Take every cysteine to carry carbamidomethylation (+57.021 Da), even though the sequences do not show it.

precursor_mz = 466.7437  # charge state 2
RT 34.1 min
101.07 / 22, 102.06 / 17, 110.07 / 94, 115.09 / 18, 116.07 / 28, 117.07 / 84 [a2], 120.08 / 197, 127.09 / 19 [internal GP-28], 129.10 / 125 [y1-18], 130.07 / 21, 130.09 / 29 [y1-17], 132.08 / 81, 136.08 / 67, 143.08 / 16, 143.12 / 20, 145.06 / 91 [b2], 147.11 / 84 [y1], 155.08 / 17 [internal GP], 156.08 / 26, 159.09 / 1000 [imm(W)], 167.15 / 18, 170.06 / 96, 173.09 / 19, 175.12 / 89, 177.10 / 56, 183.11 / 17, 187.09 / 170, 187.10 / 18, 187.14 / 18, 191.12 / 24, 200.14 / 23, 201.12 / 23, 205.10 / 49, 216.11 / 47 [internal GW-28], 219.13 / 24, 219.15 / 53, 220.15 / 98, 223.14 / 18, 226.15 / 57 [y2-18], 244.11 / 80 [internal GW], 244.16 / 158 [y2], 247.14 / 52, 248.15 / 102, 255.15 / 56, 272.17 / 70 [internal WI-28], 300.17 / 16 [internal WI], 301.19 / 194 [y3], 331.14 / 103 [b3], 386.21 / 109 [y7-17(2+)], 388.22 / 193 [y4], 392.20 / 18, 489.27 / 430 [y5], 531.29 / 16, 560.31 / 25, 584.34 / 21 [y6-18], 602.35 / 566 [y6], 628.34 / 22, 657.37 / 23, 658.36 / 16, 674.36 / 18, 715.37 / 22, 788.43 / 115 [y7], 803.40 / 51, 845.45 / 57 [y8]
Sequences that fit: {"SGWITSGPK": "99%"}
Modifications: none; Molecular formula: C42H65N11O13; Precursor mass error: -3.7 ppm; Matched intensity: 67%; Residues whose order the peaks leave open: none

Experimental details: For digestion, trypsin was used. MS instrument: Q Exactive.